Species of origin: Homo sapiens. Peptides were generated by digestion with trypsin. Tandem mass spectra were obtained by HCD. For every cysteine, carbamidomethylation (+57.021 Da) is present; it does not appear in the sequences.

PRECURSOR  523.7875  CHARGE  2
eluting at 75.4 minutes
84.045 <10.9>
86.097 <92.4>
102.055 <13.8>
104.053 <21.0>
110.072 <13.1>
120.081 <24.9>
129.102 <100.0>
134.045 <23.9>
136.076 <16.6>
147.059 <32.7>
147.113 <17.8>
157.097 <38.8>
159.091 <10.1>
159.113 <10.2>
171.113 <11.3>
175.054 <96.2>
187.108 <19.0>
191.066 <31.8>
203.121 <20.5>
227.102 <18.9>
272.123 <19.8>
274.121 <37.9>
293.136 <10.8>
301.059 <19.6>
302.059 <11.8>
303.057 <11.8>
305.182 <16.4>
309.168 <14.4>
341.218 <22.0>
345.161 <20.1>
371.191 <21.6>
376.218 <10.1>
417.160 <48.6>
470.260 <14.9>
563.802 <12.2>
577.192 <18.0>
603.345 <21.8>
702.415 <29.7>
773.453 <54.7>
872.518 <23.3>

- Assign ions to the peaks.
  147.113 -> y1, 305.182 -> y3, 376.218 -> y4, 603.345 -> y6, 702.415 -> y7, 773.453 -> y8, 872.518 -> y9, 175.054 -> b1, 274.121 -> b2, 345.161 -> b3, 129.102 -> y1-H2O, 187.108 -> y2-NH3, 147.059 -> a1, 171.113 -> VA internal, 86.097 -> Imm-L/I, 104.053 -> Imm-M

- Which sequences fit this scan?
  (+43.01)-MVAVNLATGK, firm, 99%

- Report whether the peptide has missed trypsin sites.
  None.